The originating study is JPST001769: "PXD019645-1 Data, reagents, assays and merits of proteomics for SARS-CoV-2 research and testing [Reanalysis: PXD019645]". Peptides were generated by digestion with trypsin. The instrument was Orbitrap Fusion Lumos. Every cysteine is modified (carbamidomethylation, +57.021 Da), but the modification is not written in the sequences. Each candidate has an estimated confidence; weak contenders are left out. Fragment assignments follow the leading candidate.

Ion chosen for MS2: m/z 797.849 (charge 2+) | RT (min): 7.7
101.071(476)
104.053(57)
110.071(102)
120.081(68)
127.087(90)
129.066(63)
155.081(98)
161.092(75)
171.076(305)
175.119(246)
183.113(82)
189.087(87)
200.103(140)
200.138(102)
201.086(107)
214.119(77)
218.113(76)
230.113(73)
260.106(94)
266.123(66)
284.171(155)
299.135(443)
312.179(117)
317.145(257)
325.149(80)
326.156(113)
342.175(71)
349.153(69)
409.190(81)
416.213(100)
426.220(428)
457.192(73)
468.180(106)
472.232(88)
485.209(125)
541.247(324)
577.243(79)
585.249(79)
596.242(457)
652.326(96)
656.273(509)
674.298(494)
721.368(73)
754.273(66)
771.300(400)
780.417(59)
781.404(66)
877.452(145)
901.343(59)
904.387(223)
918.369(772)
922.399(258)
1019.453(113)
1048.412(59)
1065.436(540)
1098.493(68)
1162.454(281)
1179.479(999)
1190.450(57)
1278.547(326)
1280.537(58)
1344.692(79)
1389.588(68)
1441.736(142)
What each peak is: 101.071 is immonium Q, 110.071 is immonium H, 120.081 is immonium F, 161.092 is a2, 171.076 is b2-H2O, 175.119 is y1, 189.087 is b2, 214.119 is int(VN), 230.113 is int(TQ), 299.135 is b3-H2O, 312.179 is y2, 317.145 is b3, 342.175 is int(QVN), 409.190 is y3-NH3, 416.213 is b4, 426.220 is y3, 541.247 is y4, 656.273 is y5, 754.273 is y6-NH3, 771.300 is y6, 901.343 is y7-NH3, 918.369 is y7, 922.399 is b8-NH3, 1048.412 is y8-NH3, 1065.436 is y8, 1162.454 is y9-NH3, 1179.479 is y9, 1278.547 is y10, 1389.588 is y11-NH3
Peptide call: STQVNFFDDDNHR
P(correct): 0.99
Elemental formula: C67H95N21O25
Theoretical neutral mass: 1593.6808 Da
Cleavages seen: 11 of 12
Measured neutral mass: 1593.683 Da
Order not shown by the fragments: S1-T2